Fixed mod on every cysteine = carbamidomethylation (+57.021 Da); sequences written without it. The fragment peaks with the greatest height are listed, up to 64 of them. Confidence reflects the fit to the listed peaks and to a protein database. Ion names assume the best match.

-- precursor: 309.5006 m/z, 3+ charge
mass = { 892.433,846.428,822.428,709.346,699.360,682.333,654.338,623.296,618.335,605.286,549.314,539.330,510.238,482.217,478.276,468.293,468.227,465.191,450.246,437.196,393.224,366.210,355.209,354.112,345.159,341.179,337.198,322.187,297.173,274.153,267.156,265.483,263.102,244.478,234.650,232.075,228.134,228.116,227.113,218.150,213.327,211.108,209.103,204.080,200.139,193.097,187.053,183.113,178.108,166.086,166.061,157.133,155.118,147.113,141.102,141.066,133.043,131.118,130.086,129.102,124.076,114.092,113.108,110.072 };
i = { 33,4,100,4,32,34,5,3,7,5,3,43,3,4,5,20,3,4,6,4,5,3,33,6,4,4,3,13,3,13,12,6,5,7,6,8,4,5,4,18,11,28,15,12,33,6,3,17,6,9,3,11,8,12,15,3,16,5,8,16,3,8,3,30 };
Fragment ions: {"y1": 147.113, "y2": 218.150, "y3": 355.209, "y3 2+": 178.108, "y4": 468.293, "y4 2+": 234.650, "y5": 539.330, "y6": 699.360, "b2": 228.134, "b6": 709.346, "y1-H2O": 129.102, "y1-NH3": 130.086, "y3-H2O": 337.198, "y6-NH3": 682.333, "b2-NH3": 211.108, "a2": 200.139, "int CA-CO": 204.080, "int HA": 209.103, "int CA": 232.075, "int AIH": 322.187, "int LCA": 345.159, "int AIHA": 393.224, "int CAIH": 482.217, "immonium H": 110.072, "immonium C(cam)": 133.043}
Shortlist:
- NLCAIHAK 0.99
PTMs: only the fixed ones | Calculated mass: 925.4804 Da | Error: -0.4 ppm | Explained intensity: 53% | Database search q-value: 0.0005 | Neutral mass: 925.480 Da | Termini: one end was not made by the enzyme

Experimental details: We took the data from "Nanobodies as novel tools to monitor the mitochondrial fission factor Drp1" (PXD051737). Organism: Homo sapiens. Conditions of this sample: strain: U2OS; material: cell lysate pull-down (bound fraction); extract: nanotrap immunoprecipitation. Digestion: trypsin. Spectrometer: Q Exactive HF. Where isotope peaks gave a fragment's charge, it was converted to its singly charged m/z.